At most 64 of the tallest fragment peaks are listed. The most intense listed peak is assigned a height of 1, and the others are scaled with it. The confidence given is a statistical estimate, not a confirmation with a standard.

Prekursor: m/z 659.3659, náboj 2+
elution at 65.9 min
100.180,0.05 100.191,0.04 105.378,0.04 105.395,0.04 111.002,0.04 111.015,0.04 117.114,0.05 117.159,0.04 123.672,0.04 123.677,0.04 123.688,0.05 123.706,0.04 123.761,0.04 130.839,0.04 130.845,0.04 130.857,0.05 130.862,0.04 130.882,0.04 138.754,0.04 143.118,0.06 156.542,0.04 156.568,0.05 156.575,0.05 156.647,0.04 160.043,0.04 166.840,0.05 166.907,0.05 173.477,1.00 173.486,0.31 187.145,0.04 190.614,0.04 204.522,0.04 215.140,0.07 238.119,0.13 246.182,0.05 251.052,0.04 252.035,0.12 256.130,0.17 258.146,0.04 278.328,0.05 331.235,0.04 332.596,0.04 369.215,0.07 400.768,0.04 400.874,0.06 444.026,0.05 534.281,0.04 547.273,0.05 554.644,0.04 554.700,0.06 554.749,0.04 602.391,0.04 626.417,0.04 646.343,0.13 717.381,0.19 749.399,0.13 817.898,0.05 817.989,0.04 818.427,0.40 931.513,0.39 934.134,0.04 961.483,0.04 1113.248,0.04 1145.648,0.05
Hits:
  ATTILTAVADDVK - 99%
Share of listed intensity explained: 28%; Cleavages seen: 7 of 12; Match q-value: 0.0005; Species: Nitratidesulfovibrio vulgaris; Stretches of unproven order: A1-T2, T3-I4, A9-D11, V12-K13
Fragment ions:
- 818.427: y8
- 931.513: y9
- 717.381: y7
- 256.130: b3-H2O
- 646.343: y6
- 369.215: b4-H2O
- 246.182: y2
- 547.273: y5
- 1145.648: y11

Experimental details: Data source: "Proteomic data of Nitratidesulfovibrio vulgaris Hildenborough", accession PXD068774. Derived from Nitratidesulfovibrio vulgaris str. Hildenborough. Recorded for this sample: strain: Hildenborough DSM 644; material: whole cell pellet; treatment: no sulfamethoxazole; dose: 0 µM; medium: hydrogen, acetate, sulfate; time: day 31, late stationary phase; extract: tryptic digest of crude extract. Proteins were cut into peptides with trypsin. The fragmentation method was HCD, and the measurements were made on Orbitrap Fusion.